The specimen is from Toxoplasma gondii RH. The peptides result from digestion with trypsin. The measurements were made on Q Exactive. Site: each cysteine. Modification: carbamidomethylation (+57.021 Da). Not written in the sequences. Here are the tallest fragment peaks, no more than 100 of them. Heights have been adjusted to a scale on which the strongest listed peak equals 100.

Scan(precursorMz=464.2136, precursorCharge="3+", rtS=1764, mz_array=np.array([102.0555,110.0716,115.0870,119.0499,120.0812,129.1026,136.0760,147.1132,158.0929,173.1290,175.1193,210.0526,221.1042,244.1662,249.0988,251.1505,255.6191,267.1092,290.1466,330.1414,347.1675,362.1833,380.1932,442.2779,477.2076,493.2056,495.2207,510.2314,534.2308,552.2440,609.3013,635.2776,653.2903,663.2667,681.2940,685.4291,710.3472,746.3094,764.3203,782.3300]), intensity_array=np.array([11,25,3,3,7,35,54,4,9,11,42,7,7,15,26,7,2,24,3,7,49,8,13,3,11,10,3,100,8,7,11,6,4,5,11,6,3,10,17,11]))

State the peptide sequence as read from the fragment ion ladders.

Precursor neutral mass is 1389.619 Da (m/z 464.2136, charge state 3+).

y ladder as read from the C-terminus, with water plus a proton (19.018) as the base:
y1 175.1193: +156.1015 = R
y2 290.1466: +115.0273 = D
y3 347.1675: +57.0209 = G
y4 510.2314: +163.0639 = Y
y5 609.3013: +99.0699 = V
y6 710.3472: +101.0459 = T
What is left from the last y ion to MH+: 680.28 = an open gap

b series, reading in from the N-terminus, initial value a proton (1.007):
b2 267.1092: +266.1019 = a gap (could be E + H, in either order)
b3 380.1932: +113.0840 = L/I
b4 495.2207: +115.0275 = D
b5 552.2440: +57.0233 = G
b7 782.3300: +230.0860 = a gap (could be E + T, in either order)

Between the cleavages of b 552.2440 and y 710.3472, by the precursor mass: 129.04 = E

The steps fix [266.1019 Da]LDGETVYGDR, where a mass stands for residues that they leave open. Each L may be isoleucine.

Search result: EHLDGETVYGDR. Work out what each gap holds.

266.1019 Da is EH, whose residues add up to 266.102.
Its calculated mass is 1389.616 Da, and the precursor gives 1389.619.

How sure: secure
Fragment assignments:
mz,ion
102.0555,a1
110.0716,imm H
136.0760,imm Y
158.0929,y1-NH3
175.1193,y1
249.0988,b2-H2O
251.1505,internal HL
255.6191,y4^2
267.1092,b2
290.1466,y2
330.1414,y3-NH3
347.1675,y3
362.1833,b3-H2O
380.1932,b3
477.2076,b4-H2O
493.2056,y4-NH3
495.2207,b4
510.2314,y4
534.2308,b5-H2O
552.2440,b5
609.3013,y5
710.3472,y6
764.3203,b7-H2O
782.3300,b7